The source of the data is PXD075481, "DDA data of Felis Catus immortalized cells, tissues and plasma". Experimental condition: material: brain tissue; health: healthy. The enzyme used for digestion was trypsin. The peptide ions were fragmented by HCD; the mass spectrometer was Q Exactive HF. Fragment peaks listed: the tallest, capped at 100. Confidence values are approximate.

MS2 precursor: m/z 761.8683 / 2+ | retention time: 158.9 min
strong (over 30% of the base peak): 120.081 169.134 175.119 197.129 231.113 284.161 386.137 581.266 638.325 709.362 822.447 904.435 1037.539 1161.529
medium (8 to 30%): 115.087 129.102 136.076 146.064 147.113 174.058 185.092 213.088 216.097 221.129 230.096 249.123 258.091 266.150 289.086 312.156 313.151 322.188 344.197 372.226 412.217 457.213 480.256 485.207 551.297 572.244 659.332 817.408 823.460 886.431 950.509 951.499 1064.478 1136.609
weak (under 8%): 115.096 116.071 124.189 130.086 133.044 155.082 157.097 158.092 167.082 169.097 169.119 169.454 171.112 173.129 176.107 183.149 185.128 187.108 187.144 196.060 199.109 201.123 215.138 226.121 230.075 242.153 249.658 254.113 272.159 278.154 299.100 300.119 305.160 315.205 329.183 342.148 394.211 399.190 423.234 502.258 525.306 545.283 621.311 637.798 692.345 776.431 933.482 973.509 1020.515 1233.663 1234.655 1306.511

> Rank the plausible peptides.
FTLPC[Carbamidomethyl]SGTGTEGPAK
ID confidence: 99%

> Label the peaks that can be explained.
120.081 = imm(F) | 129.102 = y1-H2O | 130.086 = y1-NH3 | 133.044 = imm(C(cam)) | 147.113 = y1 | 201.123 = y2-NH3 | 216.097 = internal GTG | 221.129 = a2 | 226.121 = internal GPA | 231.113 = b2-H2O | 249.123 = b2 | 315.205 = y3 | 344.197 = b3-H2O | 372.226 = y4 | 581.266 = y12++ | 637.798 = y13++ | 659.332 = y7 | 817.408 = y9 | 886.431 = y10-H2O | 904.435 = y10 | 1064.478 = y11 | 1161.529 = y12

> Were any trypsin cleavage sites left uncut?
None.